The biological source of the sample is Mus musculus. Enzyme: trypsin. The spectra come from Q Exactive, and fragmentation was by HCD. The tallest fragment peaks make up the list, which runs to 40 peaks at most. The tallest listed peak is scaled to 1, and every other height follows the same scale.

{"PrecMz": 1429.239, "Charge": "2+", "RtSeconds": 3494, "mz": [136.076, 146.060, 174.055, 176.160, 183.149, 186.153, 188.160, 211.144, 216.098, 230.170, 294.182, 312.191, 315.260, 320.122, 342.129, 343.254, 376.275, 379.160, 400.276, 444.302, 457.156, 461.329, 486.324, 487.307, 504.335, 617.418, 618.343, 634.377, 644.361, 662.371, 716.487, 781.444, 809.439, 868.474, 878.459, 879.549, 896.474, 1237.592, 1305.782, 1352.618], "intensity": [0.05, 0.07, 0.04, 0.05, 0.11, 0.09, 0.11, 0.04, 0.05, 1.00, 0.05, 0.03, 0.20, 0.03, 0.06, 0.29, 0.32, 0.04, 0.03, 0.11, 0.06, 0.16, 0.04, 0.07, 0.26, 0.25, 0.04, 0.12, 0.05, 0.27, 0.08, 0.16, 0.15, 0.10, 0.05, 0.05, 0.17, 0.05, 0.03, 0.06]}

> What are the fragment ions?
376.275 -> y1+ | 504.335 -> y2+ | 617.418 -> y3+ | 716.487 -> y4+ | 879.549 -> y5+ | 343.254 -> b1+ | 444.302 -> b2+ | 662.371 -> b3+ | 809.439 -> b4+ | 896.474 -> b5+ | 1237.592 -> b8+ | 1352.618 -> b9+ | 486.324 -> y2-H2O+ | 487.307 -> y2-NH3+ | 644.361 -> b3-H2O+ | 878.459 -> b5-H2O+ | 315.260 -> a1+ | 634.377 -> a3+ | 781.444 -> a4+ | 868.474 -> a5+ | 183.149 -> internal PI-CO | 211.144 -> internal PI | 216.098 -> internal TN | 294.182 -> internal PIT-H2O | 312.191 -> internal PIT | 320.122 -> internal TW[Dioxidation] | 342.129 -> internal PED | 379.160 -> internal TNY | 457.156 -> internal PEDD | 136.076 -> Y immonium | 230.170 -> intact tag

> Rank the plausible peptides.
[TMT6plex]-LTW[Dioxidation]FSPEDDGGSPITNYVIQK[TMT6plex], probability 90%

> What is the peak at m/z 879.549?
m/z 879.549 corresponds to y5+, i.e. the last 5 residues (YVIQK), charge 1+.

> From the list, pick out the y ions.
y1, y2, y3, y4 and y5.

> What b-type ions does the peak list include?
b1, b2, b3, b4, b5, b8 and b9.

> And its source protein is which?
Titin (Ttn, A2ASS6), residues 18424 to 18444.